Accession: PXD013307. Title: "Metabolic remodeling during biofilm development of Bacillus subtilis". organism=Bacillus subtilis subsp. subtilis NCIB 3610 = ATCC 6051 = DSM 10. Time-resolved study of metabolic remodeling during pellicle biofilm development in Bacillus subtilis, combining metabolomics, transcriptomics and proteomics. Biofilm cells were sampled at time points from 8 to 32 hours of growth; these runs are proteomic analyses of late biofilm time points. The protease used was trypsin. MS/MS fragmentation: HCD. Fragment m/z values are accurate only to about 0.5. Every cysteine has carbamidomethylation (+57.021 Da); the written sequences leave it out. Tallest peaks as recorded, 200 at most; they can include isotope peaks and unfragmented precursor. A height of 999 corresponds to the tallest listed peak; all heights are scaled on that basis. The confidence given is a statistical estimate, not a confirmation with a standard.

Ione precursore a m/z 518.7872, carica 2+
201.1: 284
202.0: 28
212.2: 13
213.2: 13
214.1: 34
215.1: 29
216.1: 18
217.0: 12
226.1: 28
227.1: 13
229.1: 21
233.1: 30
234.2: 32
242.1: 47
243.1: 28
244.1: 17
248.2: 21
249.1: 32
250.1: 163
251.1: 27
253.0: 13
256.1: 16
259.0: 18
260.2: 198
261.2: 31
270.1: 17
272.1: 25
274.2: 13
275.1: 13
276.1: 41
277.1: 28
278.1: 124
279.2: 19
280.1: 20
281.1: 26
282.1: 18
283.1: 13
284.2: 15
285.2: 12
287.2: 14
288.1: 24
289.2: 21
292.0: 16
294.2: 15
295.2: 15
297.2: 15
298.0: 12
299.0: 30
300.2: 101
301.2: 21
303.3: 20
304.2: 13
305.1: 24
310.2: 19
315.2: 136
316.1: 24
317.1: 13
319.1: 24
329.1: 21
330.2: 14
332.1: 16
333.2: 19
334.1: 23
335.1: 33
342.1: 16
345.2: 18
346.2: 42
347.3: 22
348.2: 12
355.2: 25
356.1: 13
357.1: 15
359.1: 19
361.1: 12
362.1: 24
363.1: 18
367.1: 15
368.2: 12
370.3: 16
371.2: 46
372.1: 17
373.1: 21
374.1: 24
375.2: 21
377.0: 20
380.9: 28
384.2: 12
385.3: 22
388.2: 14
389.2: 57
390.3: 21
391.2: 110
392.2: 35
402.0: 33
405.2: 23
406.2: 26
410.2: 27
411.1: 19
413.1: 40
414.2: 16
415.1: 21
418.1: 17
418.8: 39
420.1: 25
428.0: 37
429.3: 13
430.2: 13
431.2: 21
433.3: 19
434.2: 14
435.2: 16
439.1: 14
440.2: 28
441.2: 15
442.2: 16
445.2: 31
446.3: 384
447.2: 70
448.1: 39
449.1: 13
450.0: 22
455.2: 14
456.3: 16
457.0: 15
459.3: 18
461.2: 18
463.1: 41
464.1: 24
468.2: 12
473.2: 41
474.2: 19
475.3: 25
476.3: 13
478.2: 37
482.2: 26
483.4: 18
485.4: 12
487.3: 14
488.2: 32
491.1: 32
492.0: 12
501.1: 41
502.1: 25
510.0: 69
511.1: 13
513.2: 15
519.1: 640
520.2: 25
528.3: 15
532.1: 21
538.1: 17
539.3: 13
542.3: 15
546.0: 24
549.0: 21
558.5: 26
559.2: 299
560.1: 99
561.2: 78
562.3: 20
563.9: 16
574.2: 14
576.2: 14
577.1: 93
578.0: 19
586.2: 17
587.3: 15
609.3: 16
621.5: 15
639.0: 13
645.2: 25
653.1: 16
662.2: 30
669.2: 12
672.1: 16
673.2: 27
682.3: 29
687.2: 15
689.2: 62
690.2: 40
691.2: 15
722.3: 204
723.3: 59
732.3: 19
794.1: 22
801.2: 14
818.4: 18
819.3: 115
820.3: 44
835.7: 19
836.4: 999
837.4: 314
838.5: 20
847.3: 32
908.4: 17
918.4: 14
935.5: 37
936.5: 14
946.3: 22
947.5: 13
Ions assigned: 260.2 [y2], 389.2 [y3], 446.3 [y4], 559.2 [y5], 722.3 [y6], 836.4 [y7], 935.5 [y8], 201.1 [b2], 315.2 [b3], 478.2 [b4], 371.2 [y3-H2O], 819.3 [y7-NH3], 390.3 [y3 13C], 447.2 [y4 13C], 560.1 [y5 13C], 723.3 [y6 13C], 820.3 [y7-NH3 13C], 837.4 [y7 13C], 936.5 [y8 13C]
Rank 1: TVNYIGELK - near certain, 99%
Modified residues: none | Calculated mass: 1035.5601 Da | Share of listed intensity explained: 40% | Protein: Signal peptidase I T (sipT, P71013) | Location: 67-75 | Precursor neutral mass: 1035.560 Da | Order not shown by the fragments: L8-K9